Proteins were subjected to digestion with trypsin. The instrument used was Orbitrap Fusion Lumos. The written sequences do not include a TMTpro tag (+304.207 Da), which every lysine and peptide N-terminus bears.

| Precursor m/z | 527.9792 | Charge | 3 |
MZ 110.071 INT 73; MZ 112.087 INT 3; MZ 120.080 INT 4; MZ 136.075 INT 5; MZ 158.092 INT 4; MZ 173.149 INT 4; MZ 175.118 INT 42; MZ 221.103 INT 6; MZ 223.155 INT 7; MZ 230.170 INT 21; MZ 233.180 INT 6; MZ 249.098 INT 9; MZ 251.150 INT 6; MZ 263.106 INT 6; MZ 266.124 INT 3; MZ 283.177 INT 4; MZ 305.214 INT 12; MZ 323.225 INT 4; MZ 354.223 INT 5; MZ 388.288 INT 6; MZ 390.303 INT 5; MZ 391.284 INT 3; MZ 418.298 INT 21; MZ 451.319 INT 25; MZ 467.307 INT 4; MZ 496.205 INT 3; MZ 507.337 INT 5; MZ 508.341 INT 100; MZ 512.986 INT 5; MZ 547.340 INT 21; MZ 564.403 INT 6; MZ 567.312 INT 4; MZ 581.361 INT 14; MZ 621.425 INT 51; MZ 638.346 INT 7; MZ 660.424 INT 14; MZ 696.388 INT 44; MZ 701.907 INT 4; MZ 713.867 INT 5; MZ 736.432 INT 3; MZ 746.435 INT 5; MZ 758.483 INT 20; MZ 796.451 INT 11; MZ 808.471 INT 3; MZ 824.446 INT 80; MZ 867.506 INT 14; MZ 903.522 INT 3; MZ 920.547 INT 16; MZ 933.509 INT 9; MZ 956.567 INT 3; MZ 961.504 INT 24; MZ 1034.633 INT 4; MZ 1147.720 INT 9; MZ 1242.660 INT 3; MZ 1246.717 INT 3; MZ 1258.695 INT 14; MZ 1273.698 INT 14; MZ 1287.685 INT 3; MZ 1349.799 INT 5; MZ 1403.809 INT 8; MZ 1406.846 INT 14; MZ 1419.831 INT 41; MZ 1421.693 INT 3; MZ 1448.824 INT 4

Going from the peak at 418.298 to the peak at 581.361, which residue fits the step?
Here the gap is 163.063, a match for tyrosine (Y) with its residue mass of 163.063.

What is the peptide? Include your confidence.
LYDQHLGK (0.99)

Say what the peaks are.
Imm-H 110.07 | Imm-Y 136.08 | int(HL-CO) 223.16 | int(HL) 251.15 | int(QH) 266.12 | intact tag 305.21 | a1 390.30 | b1 418.30 | y1 451.32 | y2 508.34 | b2 581.36 | y3 621.43 | b3 696.39 | y4 758.48 | a4 796.45 | b4 824.45 | a5 933.51 | b5 961.50

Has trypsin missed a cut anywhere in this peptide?
No site was missed.

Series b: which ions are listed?
b1, b2, b3, b4 and b5.

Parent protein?
Myosin-3 (Myh3, P13541), residues 553 to 560; the same sequence is also encoded elsewhere (other genes: 2).

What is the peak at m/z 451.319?
Peak at m/z 451.319, assigned y1: the last residue (K), charge 1+.